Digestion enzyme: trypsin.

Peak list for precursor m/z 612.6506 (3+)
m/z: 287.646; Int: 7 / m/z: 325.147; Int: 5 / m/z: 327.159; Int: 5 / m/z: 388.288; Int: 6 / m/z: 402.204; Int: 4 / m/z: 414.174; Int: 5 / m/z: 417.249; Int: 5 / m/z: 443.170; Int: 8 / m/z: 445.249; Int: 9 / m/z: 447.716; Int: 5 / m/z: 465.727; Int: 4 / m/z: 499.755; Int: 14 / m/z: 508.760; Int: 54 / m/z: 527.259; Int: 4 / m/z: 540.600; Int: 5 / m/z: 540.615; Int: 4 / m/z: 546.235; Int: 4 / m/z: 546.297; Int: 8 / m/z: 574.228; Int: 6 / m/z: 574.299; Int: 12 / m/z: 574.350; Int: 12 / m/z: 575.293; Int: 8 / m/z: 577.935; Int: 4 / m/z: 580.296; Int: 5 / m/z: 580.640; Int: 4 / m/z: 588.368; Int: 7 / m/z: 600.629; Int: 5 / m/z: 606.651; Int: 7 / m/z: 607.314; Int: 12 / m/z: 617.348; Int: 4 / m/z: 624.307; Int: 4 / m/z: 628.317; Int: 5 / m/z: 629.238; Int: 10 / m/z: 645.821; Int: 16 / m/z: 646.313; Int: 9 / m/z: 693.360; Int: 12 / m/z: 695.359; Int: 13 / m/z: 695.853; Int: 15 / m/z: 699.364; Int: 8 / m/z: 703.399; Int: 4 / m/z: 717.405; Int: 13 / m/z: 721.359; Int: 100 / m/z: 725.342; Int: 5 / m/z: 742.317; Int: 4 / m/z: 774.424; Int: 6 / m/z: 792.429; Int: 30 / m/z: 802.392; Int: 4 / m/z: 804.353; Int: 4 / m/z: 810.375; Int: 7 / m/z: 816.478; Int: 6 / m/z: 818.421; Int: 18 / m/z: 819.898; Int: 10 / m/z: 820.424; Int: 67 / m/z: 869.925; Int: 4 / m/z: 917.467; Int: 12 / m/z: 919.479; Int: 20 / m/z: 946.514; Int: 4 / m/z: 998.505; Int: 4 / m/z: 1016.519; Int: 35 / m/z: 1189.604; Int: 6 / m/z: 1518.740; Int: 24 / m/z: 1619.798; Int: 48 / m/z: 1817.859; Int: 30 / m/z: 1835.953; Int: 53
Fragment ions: 388.288 (y3), 574.350 (y5), 703.399 (y6), 818.421 (y7), 919.479 (y8), 1016.519 (y9), 508.760 (y9^2), 445.249 (b4), 574.299 (b5), 287.646 (b5^2), 721.359 (b6), 820.424 (b7), 917.467 (b8), 998.505 (y9-H2O), 499.755 (y9-H2O^2), 546.297 (a5), 792.429 (a7), 606.651 (precursor-H2O^3), 414.174 (internal-HEF), 443.170 (internal-PTDE), 527.259 (internal-LHEF), 624.307 (internal-PLHEF), 629.238 (internal-PTDEAD)
Peptide: PPLHEFVPTDEADIKK
Conf.: 0.99
Competing matches: none close
Precursor error: -9.0 ppm | Backbone bonds with an ion: 9 of 15 | Observed mass: 1834.930 Da | Termini: one end was not made by the enzyme | Stretches of unproven order: P1-H4, A12-D13, I14-K16